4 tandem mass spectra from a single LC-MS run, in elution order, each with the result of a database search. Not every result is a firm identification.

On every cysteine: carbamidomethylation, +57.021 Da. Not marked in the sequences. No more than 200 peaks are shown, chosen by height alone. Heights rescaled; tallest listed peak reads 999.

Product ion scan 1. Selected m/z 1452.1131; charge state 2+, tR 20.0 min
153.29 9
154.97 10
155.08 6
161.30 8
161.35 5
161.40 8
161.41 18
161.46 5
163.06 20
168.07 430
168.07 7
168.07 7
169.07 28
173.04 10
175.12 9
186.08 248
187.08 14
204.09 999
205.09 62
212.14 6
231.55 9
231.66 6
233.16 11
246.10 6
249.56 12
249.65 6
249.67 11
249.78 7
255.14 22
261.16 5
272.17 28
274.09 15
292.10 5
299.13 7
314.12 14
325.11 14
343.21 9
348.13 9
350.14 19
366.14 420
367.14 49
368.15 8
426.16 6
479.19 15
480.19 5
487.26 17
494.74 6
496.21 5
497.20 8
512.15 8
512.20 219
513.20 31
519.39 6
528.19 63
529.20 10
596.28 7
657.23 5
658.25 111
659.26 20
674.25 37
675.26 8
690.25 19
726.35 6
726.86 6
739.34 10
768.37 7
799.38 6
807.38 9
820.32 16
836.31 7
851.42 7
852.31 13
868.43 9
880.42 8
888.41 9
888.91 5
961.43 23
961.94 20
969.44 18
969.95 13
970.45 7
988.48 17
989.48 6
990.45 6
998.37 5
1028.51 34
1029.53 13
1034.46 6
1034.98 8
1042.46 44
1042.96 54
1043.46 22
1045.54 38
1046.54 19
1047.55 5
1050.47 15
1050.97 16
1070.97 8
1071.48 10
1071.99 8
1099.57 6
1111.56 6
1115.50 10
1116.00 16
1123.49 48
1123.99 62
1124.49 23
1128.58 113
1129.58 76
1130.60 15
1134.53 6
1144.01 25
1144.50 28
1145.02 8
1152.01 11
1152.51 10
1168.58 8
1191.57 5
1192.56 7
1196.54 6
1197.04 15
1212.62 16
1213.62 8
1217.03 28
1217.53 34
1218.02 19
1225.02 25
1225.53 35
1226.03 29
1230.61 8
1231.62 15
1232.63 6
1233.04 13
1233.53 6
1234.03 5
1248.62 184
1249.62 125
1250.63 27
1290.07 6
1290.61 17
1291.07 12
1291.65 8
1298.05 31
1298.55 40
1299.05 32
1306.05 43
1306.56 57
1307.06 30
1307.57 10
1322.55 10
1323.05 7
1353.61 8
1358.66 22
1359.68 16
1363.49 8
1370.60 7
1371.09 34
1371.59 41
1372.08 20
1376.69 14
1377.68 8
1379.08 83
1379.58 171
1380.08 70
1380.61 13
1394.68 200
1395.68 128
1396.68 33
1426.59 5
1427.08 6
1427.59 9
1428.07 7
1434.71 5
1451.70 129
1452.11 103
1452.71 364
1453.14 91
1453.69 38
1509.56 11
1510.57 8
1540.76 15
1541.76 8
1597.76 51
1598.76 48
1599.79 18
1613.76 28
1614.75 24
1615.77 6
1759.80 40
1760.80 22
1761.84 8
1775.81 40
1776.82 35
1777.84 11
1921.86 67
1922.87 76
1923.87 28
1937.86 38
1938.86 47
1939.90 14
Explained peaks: 204.09 = oxonium HexNAc, 168.07 = oxonium HexNAc-2H2O, 366.14 = oxonium HexHexNAc, 186.08 = oxonium HexNAc-H2O, 512.20 = oxonium HexHexNAcFuc, 1394.68 = Y1+Fuc, 1248.62 = Y1, 1395.68 = Y1+Fuc isotope, 1249.62 = Y1 isotope, 1452.11 = p^2, 528.19 = oxonium Hex2HexNAc, 205.09 = oxonium HexNAc isotope, 1597.76 = Y2+Fuc, 367.14 = oxonium HexHexNAc isotope, 1598.76 = Y2+Fuc isotope, 1938.86 = Y5 isotope, 1775.81 = Y4, 1045.54 = Y0, 1937.86 = Y5, 1776.82 = Y4 isotope, 1396.68 = Y1+Fuc 2nd isotope, 513.20 = oxonium HexHexNAcFuc isotope, 1613.76 = Y3, 272.17 = y2, 169.07 = oxonium HexNAc-2H2O isotope, 1250.63 = Y1 2nd isotope, 1614.75 = Y3 isotope, 255.14 = y2-NH3, 1046.54 = Y0 isotope, 969.44 = Y5^2, 487.26 = y5, 187.08 = oxonium HexNAc-H2O isotope, 969.95 = Y5^2 isotope, 233.16 = a2, 529.20 = oxonium Hex2HexNAc isotope, 368.15 = oxonium HexHexNAc 2nd isotope, 970.45 = Y5^2 2nd isotope, 299.13 = int. PSN, 1047.55 = Y0 2nd isotope
Leading candidate: FLPSNGSAPR carrying about 1858 Da of N-glycan of unsettled composition [probable, 90%]

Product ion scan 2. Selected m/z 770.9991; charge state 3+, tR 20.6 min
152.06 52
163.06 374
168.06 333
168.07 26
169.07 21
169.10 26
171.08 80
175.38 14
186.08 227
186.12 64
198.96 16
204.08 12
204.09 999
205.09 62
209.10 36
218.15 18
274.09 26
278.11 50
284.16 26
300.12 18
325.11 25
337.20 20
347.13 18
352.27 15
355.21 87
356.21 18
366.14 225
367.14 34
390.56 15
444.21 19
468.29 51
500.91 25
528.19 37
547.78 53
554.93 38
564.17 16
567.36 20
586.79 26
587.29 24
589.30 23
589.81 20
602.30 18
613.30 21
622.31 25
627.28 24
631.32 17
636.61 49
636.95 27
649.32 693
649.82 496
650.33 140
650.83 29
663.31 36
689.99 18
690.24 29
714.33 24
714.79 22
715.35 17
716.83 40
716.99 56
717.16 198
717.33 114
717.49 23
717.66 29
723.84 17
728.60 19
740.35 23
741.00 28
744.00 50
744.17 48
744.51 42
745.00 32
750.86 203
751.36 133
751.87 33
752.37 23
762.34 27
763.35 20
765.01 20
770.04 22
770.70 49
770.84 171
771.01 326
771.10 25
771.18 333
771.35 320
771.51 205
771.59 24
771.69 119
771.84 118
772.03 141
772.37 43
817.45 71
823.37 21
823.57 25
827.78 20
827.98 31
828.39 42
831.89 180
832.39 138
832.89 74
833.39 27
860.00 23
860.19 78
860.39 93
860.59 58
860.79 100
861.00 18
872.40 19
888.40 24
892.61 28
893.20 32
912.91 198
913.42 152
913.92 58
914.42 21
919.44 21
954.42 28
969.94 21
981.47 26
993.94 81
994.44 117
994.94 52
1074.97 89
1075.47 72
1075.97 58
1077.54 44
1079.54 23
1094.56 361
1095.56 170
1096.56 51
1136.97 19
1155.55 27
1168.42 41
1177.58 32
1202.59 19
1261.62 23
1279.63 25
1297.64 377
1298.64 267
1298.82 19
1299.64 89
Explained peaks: 204.09 = oxonium HexNAc, 649.32 = Y1^2, 649.82 = Y1^2 isotope, 1297.64 = Y1, 1094.56 = Y0, 168.06 = oxonium HexNAc-2H2O, 1298.64 = Y1 isotope, 186.08 = oxonium HexNAc-H2O, 366.14 = oxonium HexHexNAc, 750.86 = Y2^2, 912.91 = Y4^2, 831.89 = Y3^2, 1095.56 = Y0 isotope, 913.42 = Y4^2 isotope, 650.33 = Y1^2 2nd isotope, 832.39 = Y3^2 isotope, 751.36 = Y2^2 isotope, 994.44 = Y5^2 isotope, 860.39 = b7-NH3, 1299.64 = Y1 2nd isotope, 355.21 = y3, 993.94 = Y5^2, 832.89 = Y3^2 2nd isotope, 817.45 = y7, 205.09 = oxonium HexNAc isotope, 913.92 = Y4^2 2nd isotope, 547.78 = Y0^2, 994.94 = Y5^2 2nd isotope, 468.29 = y4, 1096.56 = Y0 2nd isotope, 278.11 = b2, 554.93 = Y3^3, 528.19 = oxonium Hex2HexNAc, 209.10 = int. HA, 367.14 = oxonium HexHexNAc isotope, 751.87 = Y2^2 2nd isotope, 650.83 = Y1^2 3rd isotope, 833.39 = Y3^2 3rd isotope, 500.91 = Y2^3, 627.28 = b5, 752.37 = Y2^2 3rd isotope, 169.07 = oxonium HexNAc-2H2O isotope, 914.42 = Y4^2 3rd isotope, 337.20 = y3-H2O, 567.36 = y5, 356.21 = y3 isotope, 347.13 = b3-H2O, 218.15 = y2
Leading candidate: N[+1216.4229]YSYVIHAK [probable, 90%]
Share of listed intensity explained: 57%
Cleavages seen: 5 of 8
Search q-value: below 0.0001

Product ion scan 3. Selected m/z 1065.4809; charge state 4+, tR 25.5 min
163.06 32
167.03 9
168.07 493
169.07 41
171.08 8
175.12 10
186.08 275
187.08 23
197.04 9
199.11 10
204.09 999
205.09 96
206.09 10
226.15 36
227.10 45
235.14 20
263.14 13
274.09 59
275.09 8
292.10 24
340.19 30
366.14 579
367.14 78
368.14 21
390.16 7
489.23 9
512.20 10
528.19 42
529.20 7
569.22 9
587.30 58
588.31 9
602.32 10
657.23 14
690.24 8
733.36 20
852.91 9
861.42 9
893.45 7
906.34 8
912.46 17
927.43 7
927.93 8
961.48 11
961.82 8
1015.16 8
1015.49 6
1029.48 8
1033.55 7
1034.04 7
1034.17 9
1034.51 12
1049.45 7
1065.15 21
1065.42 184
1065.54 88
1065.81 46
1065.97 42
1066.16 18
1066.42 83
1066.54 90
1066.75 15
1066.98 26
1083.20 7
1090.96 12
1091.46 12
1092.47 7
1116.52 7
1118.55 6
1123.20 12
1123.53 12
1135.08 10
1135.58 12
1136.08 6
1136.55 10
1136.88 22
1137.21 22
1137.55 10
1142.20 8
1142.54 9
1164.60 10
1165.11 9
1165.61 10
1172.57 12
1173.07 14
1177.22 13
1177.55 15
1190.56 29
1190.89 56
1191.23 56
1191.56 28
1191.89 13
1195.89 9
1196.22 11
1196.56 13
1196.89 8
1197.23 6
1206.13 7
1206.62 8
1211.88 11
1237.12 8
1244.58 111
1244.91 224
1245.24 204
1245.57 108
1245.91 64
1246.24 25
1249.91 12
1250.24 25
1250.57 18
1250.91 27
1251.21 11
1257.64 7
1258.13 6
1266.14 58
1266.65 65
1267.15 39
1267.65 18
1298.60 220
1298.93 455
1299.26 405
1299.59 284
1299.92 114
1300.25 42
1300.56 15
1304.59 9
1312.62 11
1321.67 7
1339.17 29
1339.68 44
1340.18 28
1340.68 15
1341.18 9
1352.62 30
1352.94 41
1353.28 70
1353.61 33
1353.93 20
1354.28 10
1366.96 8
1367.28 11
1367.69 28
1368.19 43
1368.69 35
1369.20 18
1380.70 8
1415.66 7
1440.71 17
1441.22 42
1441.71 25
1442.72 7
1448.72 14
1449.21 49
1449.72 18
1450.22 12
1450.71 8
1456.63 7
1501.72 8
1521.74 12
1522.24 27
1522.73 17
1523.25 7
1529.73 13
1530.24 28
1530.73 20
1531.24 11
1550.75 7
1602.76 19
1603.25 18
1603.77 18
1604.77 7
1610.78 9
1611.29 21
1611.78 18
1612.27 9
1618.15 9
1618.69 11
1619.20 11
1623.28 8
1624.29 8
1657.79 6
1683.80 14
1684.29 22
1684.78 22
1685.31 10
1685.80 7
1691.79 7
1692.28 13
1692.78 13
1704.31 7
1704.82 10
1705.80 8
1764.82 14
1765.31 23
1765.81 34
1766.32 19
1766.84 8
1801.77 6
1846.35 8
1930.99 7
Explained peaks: nothing assigned
Leading candidate: no confident match

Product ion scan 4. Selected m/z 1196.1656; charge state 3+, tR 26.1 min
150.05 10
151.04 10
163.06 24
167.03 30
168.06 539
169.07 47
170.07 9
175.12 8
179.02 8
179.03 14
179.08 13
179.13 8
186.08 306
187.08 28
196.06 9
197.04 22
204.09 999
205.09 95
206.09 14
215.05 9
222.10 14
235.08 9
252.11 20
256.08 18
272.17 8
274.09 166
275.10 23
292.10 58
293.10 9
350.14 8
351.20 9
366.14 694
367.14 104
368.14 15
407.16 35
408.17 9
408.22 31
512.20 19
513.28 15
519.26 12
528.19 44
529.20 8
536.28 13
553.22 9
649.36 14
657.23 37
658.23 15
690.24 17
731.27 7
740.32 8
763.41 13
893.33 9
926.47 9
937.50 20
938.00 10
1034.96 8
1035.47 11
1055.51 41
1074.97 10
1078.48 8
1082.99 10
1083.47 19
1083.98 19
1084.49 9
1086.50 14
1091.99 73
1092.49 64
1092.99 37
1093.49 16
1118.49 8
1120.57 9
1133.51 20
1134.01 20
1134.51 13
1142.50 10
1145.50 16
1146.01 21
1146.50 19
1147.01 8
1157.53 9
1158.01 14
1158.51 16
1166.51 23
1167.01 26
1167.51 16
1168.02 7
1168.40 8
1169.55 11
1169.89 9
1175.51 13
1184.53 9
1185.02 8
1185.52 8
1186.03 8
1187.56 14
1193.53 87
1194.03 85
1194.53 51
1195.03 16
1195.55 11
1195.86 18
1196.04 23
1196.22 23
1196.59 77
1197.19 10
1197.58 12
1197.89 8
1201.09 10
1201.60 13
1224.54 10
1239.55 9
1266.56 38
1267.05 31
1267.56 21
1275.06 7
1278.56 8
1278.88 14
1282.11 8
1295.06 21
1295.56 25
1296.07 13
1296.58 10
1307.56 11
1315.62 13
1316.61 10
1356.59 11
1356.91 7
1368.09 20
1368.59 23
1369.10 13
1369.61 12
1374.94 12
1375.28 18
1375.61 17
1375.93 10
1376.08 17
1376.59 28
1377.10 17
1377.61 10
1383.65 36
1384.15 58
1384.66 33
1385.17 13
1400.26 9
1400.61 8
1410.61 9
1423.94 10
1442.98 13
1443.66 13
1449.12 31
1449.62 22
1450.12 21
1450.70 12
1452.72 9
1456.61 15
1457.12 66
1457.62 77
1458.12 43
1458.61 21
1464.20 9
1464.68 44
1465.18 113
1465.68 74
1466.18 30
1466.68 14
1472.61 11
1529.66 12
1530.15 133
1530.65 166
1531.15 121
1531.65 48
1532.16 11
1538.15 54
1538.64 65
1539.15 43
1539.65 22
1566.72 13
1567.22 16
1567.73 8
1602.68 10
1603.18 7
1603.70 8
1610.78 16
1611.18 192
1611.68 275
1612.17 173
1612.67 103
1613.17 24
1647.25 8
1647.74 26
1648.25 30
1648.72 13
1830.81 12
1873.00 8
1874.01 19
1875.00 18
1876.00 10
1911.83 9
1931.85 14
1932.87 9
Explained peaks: 204.09 = oxonium HexNAc, 366.14 = oxonium HexHexNAc, 168.06 = oxonium HexNAc-2H2O, 186.08 = oxonium HexNAc-H2O, 367.14 = oxonium HexHexNAc isotope, 205.09 = oxonium HexNAc isotope, 1193.53 = Y1^2, 1194.03 = Y1^2 isotope, 1457.62 = Y4^2 isotope, 1091.99 = Y0^2, 1457.12 = Y4^2, 1538.64 = Y5^2 isotope, 1092.49 = Y0^2 isotope, 1538.15 = Y5^2, 1194.53 = Y1^2 2nd isotope, 169.07 = oxonium HexNAc-2H2O isotope, 528.19 = oxonium Hex2HexNAc, 1539.15 = Y5^2 2nd isotope, 1458.12 = Y4^2 2nd isotope, 1266.56 = Y1+Fuc^2, 1092.99 = Y0^2 2nd isotope, 408.22 = y4, 1267.05 = Y1+Fuc^2 isotope, 1376.59 = Y3^2 isotope, 187.08 = oxonium HexNAc-H2O isotope, 1295.56 = Y2^2 isotope, 1368.59 = Y2+Fuc^2 isotope, 1539.65 = Y5^2 3rd isotope, 1458.61 = Y4^2 3rd isotope, 1267.56 = Y1+Fuc^2 2nd isotope, 1295.06 = Y2^2, 1368.09 = Y2+Fuc^2, 252.11 = b2, 512.20 = oxonium HexHexNAcFuc, 1377.10 = Y3^2 2nd isotope, 1376.08 = Y3^2, 1093.49 = Y0^2 3rd isotope, 1195.03 = Y1^2 3rd isotope, 368.14 = oxonium HexHexNAc 2nd isotope, 1187.56 = y10, 1931.85 = y16, 1086.50 = y9, 206.09 = oxonium HexNAc 2nd isotope, 649.36 = y6, 763.41 = y7, 1369.10 = Y2+Fuc^2 2nd isotope, 1296.07 = Y2^2 2nd isotope, 1315.62 = y11, 1443.66 = y12, 536.28 = y5, 1369.61 = Y2+Fuc^2 3rd isotope, 1830.81 = y15, 519.26 = y5-NH3, 1316.61 = y11 isotope, 1296.58 = Y2^2 3rd isotope, 1377.61 = Y3^2 3rd isotope, 1932.87 = y16 isotope, 529.20 = oxonium Hex2HexNAc isotope
Leading candidate: NHTCNLQQTCYNLQGGFK plus an N-glycan near 1404 Da; its composition is open [probable, 90%]

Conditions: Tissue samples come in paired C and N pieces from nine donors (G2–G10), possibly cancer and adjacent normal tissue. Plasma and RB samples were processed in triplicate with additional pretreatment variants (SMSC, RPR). Cleaved with trypsin. Spectra were acquired by HCD fragmentation.